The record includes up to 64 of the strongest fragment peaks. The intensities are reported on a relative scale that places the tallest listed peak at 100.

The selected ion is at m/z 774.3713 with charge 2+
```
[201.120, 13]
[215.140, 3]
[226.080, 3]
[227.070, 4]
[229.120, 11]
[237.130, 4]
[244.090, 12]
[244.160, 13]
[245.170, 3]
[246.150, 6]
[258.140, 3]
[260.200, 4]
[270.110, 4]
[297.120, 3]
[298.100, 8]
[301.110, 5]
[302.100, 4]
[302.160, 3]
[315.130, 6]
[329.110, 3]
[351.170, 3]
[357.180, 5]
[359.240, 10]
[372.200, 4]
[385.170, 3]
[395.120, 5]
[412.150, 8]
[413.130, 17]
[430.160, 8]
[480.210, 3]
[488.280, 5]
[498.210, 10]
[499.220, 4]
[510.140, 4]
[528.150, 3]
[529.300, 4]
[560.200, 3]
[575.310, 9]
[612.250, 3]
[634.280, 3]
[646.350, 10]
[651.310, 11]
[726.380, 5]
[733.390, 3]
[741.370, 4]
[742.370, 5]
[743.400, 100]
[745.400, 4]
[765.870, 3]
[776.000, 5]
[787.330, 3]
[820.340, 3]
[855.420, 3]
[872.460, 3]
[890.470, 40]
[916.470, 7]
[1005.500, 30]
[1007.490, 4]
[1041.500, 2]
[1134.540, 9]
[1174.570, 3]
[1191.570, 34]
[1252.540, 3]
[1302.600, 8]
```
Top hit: LDQGEDFPASELAR (99%)
Modified residues: none | Molecular formula: C66H102N18O25 | Precursor error: +1.1 ppm | Share of listed intensity explained: 65% | Bonds covered: 11 of 13 | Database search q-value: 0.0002 | From protein: Endoplasmic reticulum resident protein 29 (Erp29, P52555) | Location: 210-223 | Specificity: one end was not made by the enzyme | Order not fixed by the main ion series: L1-D2, A13-R14
Peak assignments: y3 359.240, y4 488.280, y5 575.310, y6 646.350, y7 743.400, y7^2 372.200, y8 890.470, y9 1005.500, y10 1134.540, y11 1191.570, b2 229.120, b3 357.180, b12 1302.600, y7-NH3 726.380, y8-H2O 872.460, y12-H2O^2 651.310, b7-H2O 787.330, a2 201.120, prec-NH3^2 765.870, internal-DQ 244.090, internal-QGE-H2O 297.120, internal-GED 302.100, internal-QGE 315.130, internal-PASE 385.170

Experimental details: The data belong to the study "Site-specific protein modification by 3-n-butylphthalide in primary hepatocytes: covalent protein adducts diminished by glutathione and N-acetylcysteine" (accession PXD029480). Organism: Rattus norvegicus. The protease used was trypsin. Source instrument: Q Exactive HF-X.